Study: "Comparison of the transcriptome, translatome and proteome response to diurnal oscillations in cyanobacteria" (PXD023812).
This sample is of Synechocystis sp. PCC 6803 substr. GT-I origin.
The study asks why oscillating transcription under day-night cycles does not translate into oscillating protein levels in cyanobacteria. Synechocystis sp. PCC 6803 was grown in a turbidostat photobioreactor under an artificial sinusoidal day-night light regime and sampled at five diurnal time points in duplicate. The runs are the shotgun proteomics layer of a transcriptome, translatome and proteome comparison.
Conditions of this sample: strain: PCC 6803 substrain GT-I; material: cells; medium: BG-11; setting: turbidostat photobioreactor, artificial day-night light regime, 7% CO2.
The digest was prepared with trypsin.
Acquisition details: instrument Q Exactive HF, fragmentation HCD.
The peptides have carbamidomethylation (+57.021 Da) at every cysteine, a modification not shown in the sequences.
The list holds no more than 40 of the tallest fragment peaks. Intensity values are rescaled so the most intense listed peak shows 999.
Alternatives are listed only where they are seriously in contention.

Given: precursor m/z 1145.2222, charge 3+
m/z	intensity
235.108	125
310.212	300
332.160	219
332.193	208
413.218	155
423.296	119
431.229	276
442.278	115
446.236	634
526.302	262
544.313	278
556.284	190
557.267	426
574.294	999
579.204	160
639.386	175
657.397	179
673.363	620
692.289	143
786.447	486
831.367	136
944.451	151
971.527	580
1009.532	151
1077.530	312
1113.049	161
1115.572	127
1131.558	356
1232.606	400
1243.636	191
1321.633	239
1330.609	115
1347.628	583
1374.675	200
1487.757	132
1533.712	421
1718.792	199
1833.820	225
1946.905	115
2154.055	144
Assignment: SFPVILSDGAQQMLLDGQWDTCGQLVQNQGK
Assignment confidence: 0.99
Error: +0.2 ppm | Backbone bonds with an ion: 21 of 30 | From protein: 3-isopropylmalate dehydratase small subunit (leuD, P74207) | Residues: 152-182 | Species: Synechocystis sp. | Neutral mass: 3432.645 Da | Stretches of unproven order: S1-F2, S7-Q11, G17-Q18, G23-Q24, Q29-K31
Annotated peaks: 332.193 y3, 446.236 y4, 574.294 y5, 673.363 y6, 786.447 y7, 971.527 y9, 1131.558 y10, 1232.606 y11, 1347.628 y12, 1533.712 y13, 1718.792 y15, 1833.820 y16, 1946.905 y17, 235.108 b2, 332.160 b3, 431.229 b4, 544.313 b5, 657.397 b6, 1115.572 b11, 1243.636 b12, 1374.675 b13, 1487.757 b14, 557.267 y5-17, 1330.609 y12-17, 413.218 b4-18, 526.302 b5-18, 639.386 b6-18, 310.212 int PVI, 423.296 int PVIL